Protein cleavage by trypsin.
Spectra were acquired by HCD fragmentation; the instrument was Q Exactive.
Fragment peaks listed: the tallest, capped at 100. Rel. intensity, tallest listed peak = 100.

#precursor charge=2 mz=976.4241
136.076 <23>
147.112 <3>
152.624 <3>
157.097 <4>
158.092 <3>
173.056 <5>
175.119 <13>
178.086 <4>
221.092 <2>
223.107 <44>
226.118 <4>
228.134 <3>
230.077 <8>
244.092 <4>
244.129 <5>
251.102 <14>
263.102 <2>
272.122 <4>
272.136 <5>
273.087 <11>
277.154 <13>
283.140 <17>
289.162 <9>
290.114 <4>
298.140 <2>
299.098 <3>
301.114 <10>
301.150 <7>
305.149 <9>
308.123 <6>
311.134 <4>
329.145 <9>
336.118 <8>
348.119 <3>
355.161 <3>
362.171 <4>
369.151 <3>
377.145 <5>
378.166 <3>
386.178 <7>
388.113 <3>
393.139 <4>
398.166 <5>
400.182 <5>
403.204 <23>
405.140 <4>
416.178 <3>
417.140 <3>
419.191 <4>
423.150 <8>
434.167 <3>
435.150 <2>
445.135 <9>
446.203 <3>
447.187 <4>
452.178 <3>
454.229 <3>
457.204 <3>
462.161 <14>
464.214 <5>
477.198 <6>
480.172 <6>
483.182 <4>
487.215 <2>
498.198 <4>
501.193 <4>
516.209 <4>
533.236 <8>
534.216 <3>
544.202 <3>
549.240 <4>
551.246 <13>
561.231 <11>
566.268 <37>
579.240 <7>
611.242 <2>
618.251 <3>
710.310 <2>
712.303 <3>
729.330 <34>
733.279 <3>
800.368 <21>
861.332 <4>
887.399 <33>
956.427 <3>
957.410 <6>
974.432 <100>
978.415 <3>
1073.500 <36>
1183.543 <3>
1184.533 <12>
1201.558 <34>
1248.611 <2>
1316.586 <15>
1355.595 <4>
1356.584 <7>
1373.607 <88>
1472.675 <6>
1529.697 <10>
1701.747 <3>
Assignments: [(175.119, "y1 +R"), (289.162, "y2 +N"), (403.204, "y3 +N"), (566.268, "y4 +Y"), (729.330, "y5 +Y"), (800.368, "y6 +A"), (887.399, "y7 +S"), (974.432, "y8 +S"), (1073.500, "y9 +V"), (1201.558, "y10 +Q"), (1316.586, "y11 +D"), (1373.607, "y12 +G"), (1472.675, "y13 +V"), (1529.697, "y14 +G"), (1701.747, "y16 +GD"), (251.102, "b2 +SY"), (308.123, "b3 +G"), (423.150, "b4 +D"), (480.172, "b5 +G"), (579.240, "b6 +V"), (978.415, "b10"), (158.092, "y1-NH3"), (272.136, "y2-NH3"), (386.178, "y3-NH3"), (549.240, "y4-NH3"), (712.303, "y5-NH3"), (956.427, "y8-H2O"), (957.410, "y8-NH3"), (1183.543, "y10-H2O"), (1184.533, "y10-NH3"), (1355.595, "y12-H2O"), (1356.584, "y12-NH3"), (290.114, "b3-H2O"), (405.140, "b4-H2O"), (462.161, "b5-H2O"), (561.231, "b6-H2O"), (618.251, "b7-H2O"), (733.279, "b8-H2O"), (861.332, "b9-H2O"), (223.107, "a2"), (452.178, "a5"), (551.246, "a6"), (157.097, "internal GV"), (173.056, "internal GD"), (221.092, "internal YG"), (228.134, "internal QV"), (230.077, "internal GDG"), (244.092, "internal DQ"), (272.122, "internal DGV"), (301.114, "internal GDQ"), (329.145, "internal GDGV"), (336.118, "internal YGD"), (393.139, "internal YGDG"), (400.182, "internal VGDQ"), (136.076, "imm(Y)")]
Peptide matches:
- SYGDGVGDQVSSAYYNNR, probability 0.99
Chemical formula: C82H118N24O32
Monoisotopic mass: 1950.8344 Da
Precursor mass error: -0.4 ppm
Bond coverage: 16 of 17
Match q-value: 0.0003
Measured neutral mass: 1950.834 Da
Residues the ladder does not order: S1-Y2